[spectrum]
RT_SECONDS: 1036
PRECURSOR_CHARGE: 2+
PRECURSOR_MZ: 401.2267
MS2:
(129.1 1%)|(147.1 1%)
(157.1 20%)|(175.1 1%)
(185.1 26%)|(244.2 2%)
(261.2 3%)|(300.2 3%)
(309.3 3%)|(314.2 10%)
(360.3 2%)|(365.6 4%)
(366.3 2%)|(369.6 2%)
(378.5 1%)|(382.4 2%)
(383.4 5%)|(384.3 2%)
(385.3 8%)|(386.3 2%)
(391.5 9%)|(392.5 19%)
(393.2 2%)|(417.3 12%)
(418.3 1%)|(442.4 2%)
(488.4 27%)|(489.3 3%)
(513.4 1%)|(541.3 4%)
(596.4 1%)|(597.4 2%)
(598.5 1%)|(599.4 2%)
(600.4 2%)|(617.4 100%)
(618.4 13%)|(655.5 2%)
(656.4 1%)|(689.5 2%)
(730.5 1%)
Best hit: ALEAGVNK (99%)
Mods: none
Theoretical neutral mass: 800.4392 Da
Precursor mass error: -0.5 ppm
Cleavages seen: 5 of 7
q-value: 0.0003
From protein: Chaperonin GroEL (groEL, Q18CT5)
Residues: 14-21
Protein's organism: Clostridioides difficile
Matched peaks: 261.2 is y2; 417.3 is y4; 488.4 is y5; 617.4 is y6; 309.3 is y6++; 365.6 is y7++; 185.1 is b2; 314.2 is b3; 385.3 is b4; 541.3 is b6; 300.2 is y6-H2O++; 157.1 is a2; 392.5 is p-H2O++; 386.3 is b4 13C; 418.3 is y4 13C; 489.3 is y5 13C; 618.4 is y6 13C

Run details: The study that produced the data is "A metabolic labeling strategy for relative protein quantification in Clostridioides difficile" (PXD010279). Species: Clostridioides difficile 630. Recorded for this sample: strain: 630Δerm; material: cells; extract: cytosolic protein fraction; medium: brain heart infusion (BHI) complex medium; time: late exponential phase; internal standard: 15N-labelled cells grown on 15N-CDCM. Protein cleavage by trypsin. Instrument: LTQ Orbitrap Velos, CID. MS2 resolution: low (0.5 m/z tolerance).